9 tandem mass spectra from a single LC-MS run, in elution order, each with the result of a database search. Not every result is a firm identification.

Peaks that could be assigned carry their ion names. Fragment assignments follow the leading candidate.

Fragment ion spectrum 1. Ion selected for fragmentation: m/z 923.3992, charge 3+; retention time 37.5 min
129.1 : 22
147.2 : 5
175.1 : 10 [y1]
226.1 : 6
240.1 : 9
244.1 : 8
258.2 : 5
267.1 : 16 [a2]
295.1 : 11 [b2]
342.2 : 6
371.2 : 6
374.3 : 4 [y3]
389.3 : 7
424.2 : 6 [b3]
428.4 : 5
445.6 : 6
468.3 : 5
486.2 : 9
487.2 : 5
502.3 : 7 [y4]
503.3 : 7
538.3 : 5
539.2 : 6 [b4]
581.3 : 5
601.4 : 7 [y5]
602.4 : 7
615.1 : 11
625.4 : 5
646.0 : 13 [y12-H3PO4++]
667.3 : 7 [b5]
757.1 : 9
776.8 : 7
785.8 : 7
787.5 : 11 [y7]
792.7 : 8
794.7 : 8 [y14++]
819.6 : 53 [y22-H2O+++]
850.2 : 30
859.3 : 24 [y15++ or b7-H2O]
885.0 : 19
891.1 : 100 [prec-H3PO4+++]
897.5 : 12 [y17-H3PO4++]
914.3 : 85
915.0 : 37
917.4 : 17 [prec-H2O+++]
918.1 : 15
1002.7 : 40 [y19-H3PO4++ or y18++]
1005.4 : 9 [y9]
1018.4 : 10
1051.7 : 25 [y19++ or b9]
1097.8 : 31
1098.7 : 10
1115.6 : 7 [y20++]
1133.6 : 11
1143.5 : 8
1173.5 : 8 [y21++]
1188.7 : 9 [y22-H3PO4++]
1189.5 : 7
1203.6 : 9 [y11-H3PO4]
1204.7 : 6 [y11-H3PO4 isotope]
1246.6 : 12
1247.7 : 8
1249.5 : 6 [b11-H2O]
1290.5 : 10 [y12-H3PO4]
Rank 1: MYEDKPLSSESLSES[+79.9663]DCGEVQAKR
Reliability: medium
Other candidates: MYEDKPLSSESLS[+79.9663]ESDCGEVQAKR - very low

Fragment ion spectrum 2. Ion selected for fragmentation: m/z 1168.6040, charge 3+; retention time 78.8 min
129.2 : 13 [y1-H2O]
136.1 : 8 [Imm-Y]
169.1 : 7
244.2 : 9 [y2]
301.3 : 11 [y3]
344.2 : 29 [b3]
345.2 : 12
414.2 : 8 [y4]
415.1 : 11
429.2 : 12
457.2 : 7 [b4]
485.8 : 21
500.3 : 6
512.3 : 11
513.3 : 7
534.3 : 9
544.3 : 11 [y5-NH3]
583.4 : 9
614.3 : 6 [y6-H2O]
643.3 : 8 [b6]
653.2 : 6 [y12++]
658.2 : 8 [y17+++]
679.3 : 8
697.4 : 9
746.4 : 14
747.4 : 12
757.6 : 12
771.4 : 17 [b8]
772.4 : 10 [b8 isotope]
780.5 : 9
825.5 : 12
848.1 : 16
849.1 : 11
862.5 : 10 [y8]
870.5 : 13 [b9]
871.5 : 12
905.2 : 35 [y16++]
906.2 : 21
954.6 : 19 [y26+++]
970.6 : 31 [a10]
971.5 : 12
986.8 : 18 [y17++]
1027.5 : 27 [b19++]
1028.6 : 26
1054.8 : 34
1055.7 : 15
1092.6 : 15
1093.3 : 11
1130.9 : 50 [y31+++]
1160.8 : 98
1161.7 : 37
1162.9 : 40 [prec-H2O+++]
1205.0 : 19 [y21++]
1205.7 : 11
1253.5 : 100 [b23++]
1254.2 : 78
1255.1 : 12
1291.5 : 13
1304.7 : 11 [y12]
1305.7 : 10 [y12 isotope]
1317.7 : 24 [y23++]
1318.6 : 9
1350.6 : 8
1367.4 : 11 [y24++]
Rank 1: IDDIADGAVKPPPN[+0.9840]KYPIFFFGTHETAFLGPK
Reliability: low

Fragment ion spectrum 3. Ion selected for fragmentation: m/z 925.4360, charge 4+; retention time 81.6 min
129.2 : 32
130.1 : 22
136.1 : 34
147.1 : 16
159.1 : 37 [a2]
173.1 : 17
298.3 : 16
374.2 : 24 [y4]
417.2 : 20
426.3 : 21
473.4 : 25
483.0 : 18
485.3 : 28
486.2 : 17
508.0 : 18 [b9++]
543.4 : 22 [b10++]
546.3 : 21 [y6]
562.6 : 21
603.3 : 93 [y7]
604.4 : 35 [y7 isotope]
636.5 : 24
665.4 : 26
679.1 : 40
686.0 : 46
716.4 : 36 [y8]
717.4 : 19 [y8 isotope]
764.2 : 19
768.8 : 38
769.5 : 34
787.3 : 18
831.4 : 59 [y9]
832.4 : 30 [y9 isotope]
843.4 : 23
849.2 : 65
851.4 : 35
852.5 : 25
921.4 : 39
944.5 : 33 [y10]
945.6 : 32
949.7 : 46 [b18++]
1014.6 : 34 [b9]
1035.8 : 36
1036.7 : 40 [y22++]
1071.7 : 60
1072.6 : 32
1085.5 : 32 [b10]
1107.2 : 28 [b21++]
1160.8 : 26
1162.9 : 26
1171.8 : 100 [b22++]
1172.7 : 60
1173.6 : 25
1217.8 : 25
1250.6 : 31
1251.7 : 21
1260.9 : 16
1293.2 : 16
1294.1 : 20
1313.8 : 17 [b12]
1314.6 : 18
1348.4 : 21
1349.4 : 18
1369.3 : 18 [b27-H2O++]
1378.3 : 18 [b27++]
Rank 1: ADLMDRLQAALDNEAGGRPAM[+15.9949]EPGN[+0.9840]GSLDLGGDAAGR
Reliability: medium
Other candidates: ADLMDRLQAALDNEAGGRPAM[+15.9949]EPGNGSLDLGGDAAGR at M+1 - very low; ADLMDRLQAALDN[+0.9840]EAGGRPAM[+15.9949]EPGNGSLDLGGDAAGR - very low

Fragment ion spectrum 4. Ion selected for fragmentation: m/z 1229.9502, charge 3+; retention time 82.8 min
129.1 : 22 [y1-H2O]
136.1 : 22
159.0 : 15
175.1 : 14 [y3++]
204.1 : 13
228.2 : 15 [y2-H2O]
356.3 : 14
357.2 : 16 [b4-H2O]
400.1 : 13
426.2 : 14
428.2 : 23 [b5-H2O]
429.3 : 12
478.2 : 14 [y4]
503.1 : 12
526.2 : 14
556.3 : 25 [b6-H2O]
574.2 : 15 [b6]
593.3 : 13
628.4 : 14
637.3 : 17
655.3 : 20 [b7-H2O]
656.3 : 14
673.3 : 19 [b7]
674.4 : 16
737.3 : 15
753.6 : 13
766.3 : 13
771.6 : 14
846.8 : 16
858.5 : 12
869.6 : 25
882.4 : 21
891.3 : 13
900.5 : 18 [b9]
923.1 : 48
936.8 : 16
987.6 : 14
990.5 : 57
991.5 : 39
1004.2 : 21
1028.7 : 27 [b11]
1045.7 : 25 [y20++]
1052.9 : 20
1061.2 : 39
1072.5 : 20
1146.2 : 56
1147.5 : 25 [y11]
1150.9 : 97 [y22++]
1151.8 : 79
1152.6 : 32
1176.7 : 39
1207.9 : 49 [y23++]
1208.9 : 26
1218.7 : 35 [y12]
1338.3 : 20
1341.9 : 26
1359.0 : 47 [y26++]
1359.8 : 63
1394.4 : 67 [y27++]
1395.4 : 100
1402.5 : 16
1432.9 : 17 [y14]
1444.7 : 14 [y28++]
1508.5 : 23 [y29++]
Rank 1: ESTGAQVQVAGDMLPNSTERAITIAGVPQ[+0.9840]SVTECVK
Reliability: low

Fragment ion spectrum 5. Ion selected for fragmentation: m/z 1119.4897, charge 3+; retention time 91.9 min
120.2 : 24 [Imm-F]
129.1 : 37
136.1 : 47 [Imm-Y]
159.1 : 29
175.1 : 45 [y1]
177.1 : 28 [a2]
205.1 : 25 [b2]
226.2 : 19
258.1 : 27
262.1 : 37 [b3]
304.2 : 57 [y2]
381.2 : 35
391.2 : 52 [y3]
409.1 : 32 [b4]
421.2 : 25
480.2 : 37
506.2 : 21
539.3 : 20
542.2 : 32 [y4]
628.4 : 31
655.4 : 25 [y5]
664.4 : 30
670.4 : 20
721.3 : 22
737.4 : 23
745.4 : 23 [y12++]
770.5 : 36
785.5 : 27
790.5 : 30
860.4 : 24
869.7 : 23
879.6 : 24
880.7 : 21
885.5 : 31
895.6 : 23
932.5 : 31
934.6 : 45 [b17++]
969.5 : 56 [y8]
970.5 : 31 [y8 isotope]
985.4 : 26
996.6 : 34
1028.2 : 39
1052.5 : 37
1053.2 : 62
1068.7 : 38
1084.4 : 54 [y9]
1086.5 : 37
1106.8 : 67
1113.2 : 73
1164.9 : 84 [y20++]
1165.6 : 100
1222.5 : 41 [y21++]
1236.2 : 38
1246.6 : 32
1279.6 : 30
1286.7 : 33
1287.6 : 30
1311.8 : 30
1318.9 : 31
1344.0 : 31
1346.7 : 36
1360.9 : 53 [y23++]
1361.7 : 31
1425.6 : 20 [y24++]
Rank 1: GFGFVEFEDPRDADDAVYELDGKELC[+47.9847]SER
Reliability: fairly high

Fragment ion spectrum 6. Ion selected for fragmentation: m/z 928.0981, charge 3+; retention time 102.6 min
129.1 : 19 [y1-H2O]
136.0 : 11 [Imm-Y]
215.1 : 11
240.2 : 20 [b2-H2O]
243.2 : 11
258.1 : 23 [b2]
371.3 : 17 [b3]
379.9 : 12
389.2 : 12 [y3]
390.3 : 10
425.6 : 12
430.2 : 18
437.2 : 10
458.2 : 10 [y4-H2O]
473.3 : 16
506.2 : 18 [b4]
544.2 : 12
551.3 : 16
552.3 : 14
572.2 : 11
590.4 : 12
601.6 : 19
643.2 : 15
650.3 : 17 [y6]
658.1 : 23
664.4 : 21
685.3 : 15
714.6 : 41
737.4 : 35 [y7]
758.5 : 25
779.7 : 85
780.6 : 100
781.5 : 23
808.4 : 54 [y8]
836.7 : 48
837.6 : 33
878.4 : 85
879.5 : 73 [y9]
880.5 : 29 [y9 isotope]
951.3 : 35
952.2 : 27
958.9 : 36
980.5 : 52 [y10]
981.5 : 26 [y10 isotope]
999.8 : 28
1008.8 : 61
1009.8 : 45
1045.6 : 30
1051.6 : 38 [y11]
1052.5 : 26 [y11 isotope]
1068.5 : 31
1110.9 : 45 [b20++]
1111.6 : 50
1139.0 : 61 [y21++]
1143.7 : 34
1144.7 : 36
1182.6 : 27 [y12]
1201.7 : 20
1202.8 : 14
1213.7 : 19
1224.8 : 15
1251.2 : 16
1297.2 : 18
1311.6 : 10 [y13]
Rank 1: EKLC[+31.9898]YVALDFEQEMATAASSSSLEK
Reliability: fairly high

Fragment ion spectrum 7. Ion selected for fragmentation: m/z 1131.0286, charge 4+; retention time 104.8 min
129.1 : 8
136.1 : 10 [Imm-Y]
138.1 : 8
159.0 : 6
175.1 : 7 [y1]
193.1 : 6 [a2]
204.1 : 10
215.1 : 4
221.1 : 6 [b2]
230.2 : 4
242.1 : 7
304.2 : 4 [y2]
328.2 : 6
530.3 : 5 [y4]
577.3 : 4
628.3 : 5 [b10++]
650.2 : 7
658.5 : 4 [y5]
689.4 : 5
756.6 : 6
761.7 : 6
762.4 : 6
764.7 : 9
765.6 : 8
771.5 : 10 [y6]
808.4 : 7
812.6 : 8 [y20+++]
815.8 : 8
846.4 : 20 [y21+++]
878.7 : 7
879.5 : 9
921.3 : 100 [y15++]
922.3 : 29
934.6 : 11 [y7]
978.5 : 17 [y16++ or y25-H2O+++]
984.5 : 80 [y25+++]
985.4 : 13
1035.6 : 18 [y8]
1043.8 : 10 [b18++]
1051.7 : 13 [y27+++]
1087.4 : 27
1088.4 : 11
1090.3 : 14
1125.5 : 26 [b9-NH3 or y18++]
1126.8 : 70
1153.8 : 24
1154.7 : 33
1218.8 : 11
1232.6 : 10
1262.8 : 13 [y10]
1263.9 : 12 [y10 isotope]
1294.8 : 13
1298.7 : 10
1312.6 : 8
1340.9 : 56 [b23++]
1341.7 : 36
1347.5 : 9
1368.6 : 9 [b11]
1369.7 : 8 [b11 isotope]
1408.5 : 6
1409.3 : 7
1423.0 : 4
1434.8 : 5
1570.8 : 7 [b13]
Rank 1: GYFDEEMNRILSDPSDDTKGFFDPNTHENLTYLQLLER at M+1
Reliability: low
Other candidates: GYFDEEMN[+0.9840]RILSDPSDDTKGFFDPNTHENLTYLQLLER - very low

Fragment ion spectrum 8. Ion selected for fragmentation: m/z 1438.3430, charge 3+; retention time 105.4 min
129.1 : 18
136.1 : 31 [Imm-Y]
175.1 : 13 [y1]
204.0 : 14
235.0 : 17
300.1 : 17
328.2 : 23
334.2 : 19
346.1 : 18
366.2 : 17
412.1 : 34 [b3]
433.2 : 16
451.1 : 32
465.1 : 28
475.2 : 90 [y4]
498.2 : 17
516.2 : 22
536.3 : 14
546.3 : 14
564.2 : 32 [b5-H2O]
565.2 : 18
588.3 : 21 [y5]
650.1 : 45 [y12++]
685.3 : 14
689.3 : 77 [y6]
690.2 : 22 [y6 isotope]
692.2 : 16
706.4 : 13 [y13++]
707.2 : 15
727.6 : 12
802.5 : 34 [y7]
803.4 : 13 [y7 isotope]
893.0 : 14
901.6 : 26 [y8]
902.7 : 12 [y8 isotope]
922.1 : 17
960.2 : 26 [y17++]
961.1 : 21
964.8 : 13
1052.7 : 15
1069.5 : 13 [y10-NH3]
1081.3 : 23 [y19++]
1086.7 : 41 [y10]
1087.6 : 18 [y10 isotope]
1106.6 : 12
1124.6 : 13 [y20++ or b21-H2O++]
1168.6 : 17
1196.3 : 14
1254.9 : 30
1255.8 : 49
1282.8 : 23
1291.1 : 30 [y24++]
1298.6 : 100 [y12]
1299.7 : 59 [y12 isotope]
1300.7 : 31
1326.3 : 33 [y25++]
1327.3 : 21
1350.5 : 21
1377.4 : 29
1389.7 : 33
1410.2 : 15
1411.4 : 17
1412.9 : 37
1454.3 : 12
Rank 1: LC[+31.9898]YVALDFEQEM[+15.9949]ATAASSSSLEKSYELPDGQVITIGNER
Reliability: low

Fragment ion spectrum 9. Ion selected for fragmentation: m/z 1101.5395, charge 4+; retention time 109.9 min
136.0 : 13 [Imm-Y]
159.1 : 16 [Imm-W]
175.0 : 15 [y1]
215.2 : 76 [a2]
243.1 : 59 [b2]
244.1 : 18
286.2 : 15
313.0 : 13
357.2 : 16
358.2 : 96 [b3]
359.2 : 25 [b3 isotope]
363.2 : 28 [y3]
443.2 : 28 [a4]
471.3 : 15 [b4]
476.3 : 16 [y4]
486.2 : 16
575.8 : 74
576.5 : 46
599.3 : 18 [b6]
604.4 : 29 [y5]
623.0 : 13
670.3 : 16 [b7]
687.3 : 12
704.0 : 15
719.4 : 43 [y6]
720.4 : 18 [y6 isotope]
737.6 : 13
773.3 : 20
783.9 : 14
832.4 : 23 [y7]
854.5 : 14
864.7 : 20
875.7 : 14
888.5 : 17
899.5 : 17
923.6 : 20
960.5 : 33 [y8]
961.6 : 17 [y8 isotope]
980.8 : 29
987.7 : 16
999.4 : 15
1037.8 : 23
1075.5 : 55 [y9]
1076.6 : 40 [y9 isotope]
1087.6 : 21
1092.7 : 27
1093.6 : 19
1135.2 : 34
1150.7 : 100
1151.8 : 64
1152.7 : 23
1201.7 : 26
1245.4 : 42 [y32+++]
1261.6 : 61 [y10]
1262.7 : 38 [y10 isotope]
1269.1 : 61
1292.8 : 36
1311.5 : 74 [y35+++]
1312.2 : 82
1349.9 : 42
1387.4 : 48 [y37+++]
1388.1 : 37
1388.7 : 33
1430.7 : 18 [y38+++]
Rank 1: IEDLGAAMEEALILDNKYTEHSTVGLAQQWDQLDQLGMR at M+1
Reliability: fairly high

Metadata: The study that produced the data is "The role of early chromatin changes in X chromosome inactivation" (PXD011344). This one is from Mus musculus. Sample conditions: strain: TX1072 female embryonic stem cell line or derived clone; material: embryonic stem cell nuclear extract; extract: anti-FLAG immunoprecipitation, on-bead digest. Proteins were digested with trypsin. The fragmentation method was HCD, and the measurements were made on Orbitrap Fusion. Fragments were measured at unit resolution, so match them within 0.5 m/z.